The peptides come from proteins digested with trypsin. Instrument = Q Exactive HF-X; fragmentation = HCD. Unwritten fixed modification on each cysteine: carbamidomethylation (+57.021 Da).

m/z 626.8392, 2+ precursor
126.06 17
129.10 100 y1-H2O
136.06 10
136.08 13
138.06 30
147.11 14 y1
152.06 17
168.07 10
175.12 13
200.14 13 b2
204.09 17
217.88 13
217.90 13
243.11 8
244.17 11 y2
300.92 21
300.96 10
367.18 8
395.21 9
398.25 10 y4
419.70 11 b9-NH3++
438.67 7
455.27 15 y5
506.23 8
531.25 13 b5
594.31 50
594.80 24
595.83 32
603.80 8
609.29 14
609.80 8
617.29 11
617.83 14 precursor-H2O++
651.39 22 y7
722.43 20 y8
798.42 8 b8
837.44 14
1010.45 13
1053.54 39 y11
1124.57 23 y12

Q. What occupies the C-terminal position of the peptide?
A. That is lysine (K).

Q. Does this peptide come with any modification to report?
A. No, none to report.

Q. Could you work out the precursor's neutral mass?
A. The expression (m/z − 1.00728) × 2 evaluates to 1251.664 Da.

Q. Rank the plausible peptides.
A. KASEDAPVGPGPK
Probability: 99%

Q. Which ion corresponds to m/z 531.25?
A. Peak at m/z 531.25, assigned b5: the first 5 residues (KASED), charge 1+.

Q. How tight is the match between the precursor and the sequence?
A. The error is +14.3 ppm, given a calculated m/z of 626.8302.